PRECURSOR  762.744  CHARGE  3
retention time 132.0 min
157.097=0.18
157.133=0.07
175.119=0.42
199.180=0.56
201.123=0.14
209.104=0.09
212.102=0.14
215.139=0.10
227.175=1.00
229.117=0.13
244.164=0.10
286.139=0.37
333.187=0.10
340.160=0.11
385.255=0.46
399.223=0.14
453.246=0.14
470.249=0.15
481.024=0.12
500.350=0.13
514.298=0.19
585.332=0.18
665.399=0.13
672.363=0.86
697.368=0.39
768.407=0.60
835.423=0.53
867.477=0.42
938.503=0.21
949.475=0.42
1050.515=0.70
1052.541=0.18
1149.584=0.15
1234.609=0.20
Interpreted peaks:
175.119	y1+ +R
385.255	y3+ +PL
514.298	y4+ +E
585.332	y5+ +A
672.363	y6+ +S
835.423	y7+ +Y
949.475	y8+ +N
1050.515	y9+ +T
1149.584	y10+ +V
227.175	b2+ +II
665.399	b7+
199.180	a2+
201.123	int LS
212.102	int PN
340.160	int PNGA
453.246	int PNGAL
Ranked matches:
* IIVPNGALSNGTVTNYSAEPLR (99%)
PTMs: none
Theoretical neutral mass: 2285.2016 Da
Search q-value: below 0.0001
Neutral mass: 2285.210 Da
Residues the ladder does not order: V3-A7, L8-T12, P20-L21
Likely also present: GVELVQLAHGNDLAVANIHASR [z=3] - b2+ 157.097, b3+ 286.139, y3+ 333.187, b4+ 399.223, y4+ 470.249, y7+ 768.407, y8+ 867.477

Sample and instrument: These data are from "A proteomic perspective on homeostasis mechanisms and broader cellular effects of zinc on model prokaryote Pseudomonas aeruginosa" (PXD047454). The specimen is from Pseudomonas aeruginosa PAO1. The sample: material: cells; medium: M9 minimal medium; time: 16 h (mid-log phase). Digestion: trypsin. The measurements were made on Q Exactive.